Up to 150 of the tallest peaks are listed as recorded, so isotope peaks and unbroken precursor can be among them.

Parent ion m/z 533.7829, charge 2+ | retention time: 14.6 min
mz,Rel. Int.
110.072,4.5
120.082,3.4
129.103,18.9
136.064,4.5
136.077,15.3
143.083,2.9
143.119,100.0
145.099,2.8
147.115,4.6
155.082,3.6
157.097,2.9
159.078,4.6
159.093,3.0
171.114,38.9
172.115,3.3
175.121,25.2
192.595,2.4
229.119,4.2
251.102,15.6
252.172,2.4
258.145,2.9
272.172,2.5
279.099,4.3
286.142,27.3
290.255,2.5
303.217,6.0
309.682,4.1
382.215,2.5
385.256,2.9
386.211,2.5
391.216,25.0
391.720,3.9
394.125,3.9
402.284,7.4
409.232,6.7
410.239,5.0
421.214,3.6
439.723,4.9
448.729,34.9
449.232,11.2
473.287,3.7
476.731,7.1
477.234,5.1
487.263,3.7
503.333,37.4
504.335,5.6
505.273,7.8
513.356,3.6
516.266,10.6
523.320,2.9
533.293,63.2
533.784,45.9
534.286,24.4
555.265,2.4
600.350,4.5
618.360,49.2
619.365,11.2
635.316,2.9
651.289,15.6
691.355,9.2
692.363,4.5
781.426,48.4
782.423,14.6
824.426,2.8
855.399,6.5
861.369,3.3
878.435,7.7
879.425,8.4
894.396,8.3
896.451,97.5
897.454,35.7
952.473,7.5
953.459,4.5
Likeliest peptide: GLDYDTVKR 99%
Precursor error: +5.4 ppm | Matched intensity: 75% | Bonds covered: 8 of 8 | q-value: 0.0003 | Protein match: 4-hydroxy-tetrahydrodipicolinate reductase (dapB, A0A4P6HK22) | Order not shown by the fragments: none
Peak assignments:
immonium Y 136.077
a2 143.119
b2 171.114
b2 13C 172.115
y1 175.121
int. LD 229.119
int. DY-CO 251.102
y4++ 252.172
a3 258.145
int. DY 279.099
b3 286.142
y2 303.217
y5++ 309.682
y6-H2O++ 382.215
y3-NH3 385.256
y6++ 391.216
y6++ 13C 391.720
int. DYD 394.125
y3 402.284
y7-H2O++ 439.723
y7++ 448.729
y7++ 13C 449.232
y4 503.333
y4 13C 504.335
y8++ 505.273
p++ 533.784
p++ 13C 534.286
y5-H2O 600.350
y5 618.360
y5 13C 619.365
y6 781.426
y6 13C 782.423
y7-H2O 878.435
y7-NH3 879.425
y7 896.451
y7 13C 897.454

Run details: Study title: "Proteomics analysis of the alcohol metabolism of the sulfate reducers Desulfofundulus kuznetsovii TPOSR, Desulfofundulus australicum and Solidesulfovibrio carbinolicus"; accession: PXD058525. Label-free proteomics of sulfate-reducing bacteria grown on different alcohols as electron donors, with lactate as a non-alcohol control, to identify the alcohol dehydrogenases and aldehyde oxidoreductases used. Desulfofundulus kuznetsovii TPOSR was grown on methanol, ethanol, propanediols, butanol, pentanol and heptanol, with and without cobalt and vitamin B12. Desulfofundulus australicum and Solidesulfovibrio carbinolicus were grown on methanol, ethanol and lactate, in biological triplicates. Sample details: material: cells; genotype: wild type; treatment: electron donor: methanol; dose: 20 mM; medium: sulfate basal medium with cobalt and vitamin B12; time: mid-exponential phase. Digestion of the proteins employed trypsin. The measurements used Orbitrap Exploris 480 as the mass spectrometer and HCD for fragmentation.